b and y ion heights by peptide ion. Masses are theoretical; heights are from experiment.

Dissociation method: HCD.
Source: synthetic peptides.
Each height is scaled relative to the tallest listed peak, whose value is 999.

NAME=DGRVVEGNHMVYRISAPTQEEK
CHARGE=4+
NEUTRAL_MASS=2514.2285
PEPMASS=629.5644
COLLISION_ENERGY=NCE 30
147.113(416) <y1>
276.155(416) <y2>
482.733(749) <b9^2>
548.254(250) <b10^2>
563.619(416) <y14^3>
595.634(250) <b16^3>
597.788(166) <b11^2>
620.640(250) <y16^3>
656.336(416) <b6>
661.341(333) <y11^2>
661.667(250) <b18^3>
704.353(166) <b19^3>
710.875(916) <y12^2>
713.358(250) <b7>
731.357(250) <y6>
747.367(333) <b20^3>
776.395(999) <y13^2>
827.401(666) <b8>
844.925(166) <y14^2>
892.947(250) <b16^2>
991.997(166) <b18^2>
$$$$

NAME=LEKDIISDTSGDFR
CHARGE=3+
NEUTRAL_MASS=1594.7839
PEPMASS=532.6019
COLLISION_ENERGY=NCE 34
175.119(100) <y1>
243.134(90) <b2>
291.138(30) <y5^2>
322.187(999) <y2>
341.661(30) <y6^2>
371.229(30) <b3>
400.232(10) <b7^2>
437.214(60) <y3>
457.745(20) <b8^2>
486.256(200) <b4>
494.236(300) <y4>
581.268(420) <y5>
599.340(270) <b5>
677.336(10) <y12^2>
682.315(230) <y6>
712.424(60) <b6>
797.342(100) <y7>
799.456(10) <b7>
884.374(200) <y8>
914.483(30) <b8>
997.458(20) <y9>
$$$$

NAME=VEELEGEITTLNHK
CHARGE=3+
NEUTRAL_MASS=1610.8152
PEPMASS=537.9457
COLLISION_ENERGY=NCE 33
147.113(310) <y1>
229.118(959) <b2>
284.172(310) <y2>
306.677(70) <y5^2>
357.201(140) <y6^2>
358.161(270) <b3>
398.215(350) <y3>
413.743(110) <y7^2>
471.245(60) <b4>
478.264(40) <y8^2>
506.775(240) <y9^2>
511.299(290) <y4>
571.296(310) <y10^2>
600.288(40) <b5>
612.346(490) <y5>
627.838(270) <y11^2>
657.309(60) <b6>
692.359(130) <y12^2>
713.394(999) <y6>
756.881(60) <y13^2>
786.352(70) <b7>
826.478(370) <y7>
955.521(90) <y8>
1012.542(430) <y9>
1141.585(230) <y10>
1254.669(60) <y11>
$$$$

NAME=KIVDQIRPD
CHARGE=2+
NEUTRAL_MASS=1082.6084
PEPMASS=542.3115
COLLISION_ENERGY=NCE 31
231.098(110) <y2>
242.186(100) <b2>
341.255(80) <b3>
387.199(80) <y3>
427.266(30) <b7^2>
456.282(90) <b4>
500.283(80) <y4>
628.341(220) <y5>
697.424(20) <b6>
743.368(320) <y6>
842.437(999) <y7>
853.525(40) <b7>
955.521(390) <y8>
$$$$